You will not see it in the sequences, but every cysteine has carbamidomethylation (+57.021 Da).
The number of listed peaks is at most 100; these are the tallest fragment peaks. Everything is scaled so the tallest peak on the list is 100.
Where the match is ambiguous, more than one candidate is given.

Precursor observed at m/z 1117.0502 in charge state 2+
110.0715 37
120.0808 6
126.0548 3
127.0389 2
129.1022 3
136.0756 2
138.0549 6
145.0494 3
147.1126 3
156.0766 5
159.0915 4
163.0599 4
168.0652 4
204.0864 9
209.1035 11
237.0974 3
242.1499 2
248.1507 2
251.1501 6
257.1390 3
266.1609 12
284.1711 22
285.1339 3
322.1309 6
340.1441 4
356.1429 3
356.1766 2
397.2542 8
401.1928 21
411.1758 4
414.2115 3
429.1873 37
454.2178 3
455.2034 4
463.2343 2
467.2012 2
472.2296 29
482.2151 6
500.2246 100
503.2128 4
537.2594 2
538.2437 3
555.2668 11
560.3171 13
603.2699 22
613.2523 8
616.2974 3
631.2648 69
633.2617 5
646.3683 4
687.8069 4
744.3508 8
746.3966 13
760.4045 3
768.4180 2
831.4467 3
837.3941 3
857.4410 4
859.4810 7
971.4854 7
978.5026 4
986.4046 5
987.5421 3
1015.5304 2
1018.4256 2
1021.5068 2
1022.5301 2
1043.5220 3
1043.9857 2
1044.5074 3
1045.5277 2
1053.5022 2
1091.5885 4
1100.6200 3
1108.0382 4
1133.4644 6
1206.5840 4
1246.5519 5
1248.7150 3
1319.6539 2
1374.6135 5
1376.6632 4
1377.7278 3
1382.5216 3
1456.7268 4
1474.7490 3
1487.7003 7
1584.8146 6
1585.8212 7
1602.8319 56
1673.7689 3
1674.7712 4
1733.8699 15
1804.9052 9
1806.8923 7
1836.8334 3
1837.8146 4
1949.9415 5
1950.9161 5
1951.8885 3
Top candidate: SGFHAMPEEFLQLWYLHK (almost certain, 99%)
Share of listed intensity explained: 79%
Bonds covered: 13 of 17
From protein: Alpha-N-acetylneuraminide alpha-2,8-sialyltransferase (ST8SIA1, Q92185)
Protein's organism: Homo sapiens
Residues whose order the peaks leave open: S1-F3, P7-E9
Peak identities:
| m/z | ion |
|---|---|
| 110.07 | immonium H |
| 120.08 | immonium F |
| 129.10 | y1-H2O |
| 136.08 | immonium Y |
| 147.11 | y1 |
| 159.09 | immonium W |
| 209.10 | internal-HA |
| 242.15 | internal-LQ |
| 251.15 | internal-LH |
| 257.14 | internal-FH-CO |
| 266.16 | y2-H2O |
| 284.17 | y2 |
| 285.13 | internal-FH |
| 340.14 | internal-HAM |
| 356.14 | internal-PEE |
| 397.25 | y3 |
| 401.19 | a4 |
| 411.18 | b4-H2O |
| 414.21 | internal-YLH |
| 429.19 | b4 |
| 463.23 | internal-LWY |
| 472.23 | a5 |
| 482.22 | b5-H2O |
| 500.22 | b5 |
| 503.21 | internal-PEEF |
| 560.32 | y4 |
| 603.27 | a6 |
| 613.25 | b6-H2O |
| 616.30 | internal-PEEFL |
| 631.26 | b6 |
| 687.81 | b12++ |
| 744.35 | b13++ |
| 746.40 | y5 |
| 837.39 | b14++ |
| 859.48 | y6 |
| 971.49 | y15++ |
| 986.40 | b9 |
| 987.54 | y7 |
| 1043.99 | b17++ |
| 1100.62 | y8 |
| 1108.04 | prec-H2O++ |
| 1133.46 | b10 |
| 1246.55 | b11 |
| 1374.61 | b12 |
| 1487.70 | b13 |
| 1584.81 | y12-H2O |
| 1585.82 | y12-H2O isotope |
| 1602.83 | y12 |
| 1673.77 | b14 |
| 1674.77 | b14 isotope |
| 1733.87 | y13 |
| 1804.91 | y14 |
| 1836.83 | b15 |

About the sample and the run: Sample source (organism): Homo sapiens. Fragmentation | HCD.